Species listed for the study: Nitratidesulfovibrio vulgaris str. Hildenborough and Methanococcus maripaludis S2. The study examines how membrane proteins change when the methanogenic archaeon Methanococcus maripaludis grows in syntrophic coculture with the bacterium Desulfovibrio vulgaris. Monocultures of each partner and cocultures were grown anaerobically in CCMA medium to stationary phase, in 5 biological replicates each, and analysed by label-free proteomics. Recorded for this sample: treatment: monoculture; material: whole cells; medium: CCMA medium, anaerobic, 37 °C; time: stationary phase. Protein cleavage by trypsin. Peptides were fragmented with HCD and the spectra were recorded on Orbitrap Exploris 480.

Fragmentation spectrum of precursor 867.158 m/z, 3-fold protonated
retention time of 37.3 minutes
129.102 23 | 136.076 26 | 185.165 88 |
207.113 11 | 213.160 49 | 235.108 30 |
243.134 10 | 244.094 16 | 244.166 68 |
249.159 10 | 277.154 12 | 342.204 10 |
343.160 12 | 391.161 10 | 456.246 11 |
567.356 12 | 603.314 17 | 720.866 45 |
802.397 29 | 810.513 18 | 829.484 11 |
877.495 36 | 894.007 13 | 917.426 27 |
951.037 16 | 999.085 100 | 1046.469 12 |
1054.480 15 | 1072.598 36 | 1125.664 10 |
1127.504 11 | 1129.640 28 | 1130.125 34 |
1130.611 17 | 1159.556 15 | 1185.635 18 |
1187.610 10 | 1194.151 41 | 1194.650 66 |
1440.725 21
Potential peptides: {"IVENFPIEGISFKDVTPILKDPK": "very likely"}
Mods: none
Molecular formula: C122H195N27O35
Explained intensity: 68%
Backbone bonds with an ion: 9 of 22
Fragment annotation:
129.10,y1-H2O
185.17,a2
207.11,SF-CO internal
213.16,b2
235.11,SF internal
243.13,IE internal
244.09,EN internal
244.17,y2
342.20,b3
343.16,VEN internal
391.16,ENF internal
456.25,b4
567.36,PILKD internal
603.31,b5
810.51,y7
829.48,y15++
894.01,y16++
999.09,y18++
1072.60,y19++
1125.66,y10
1129.64,y20++
1185.64,y21-NH3++
1194.15,y21++
1194.65,y21++ isotope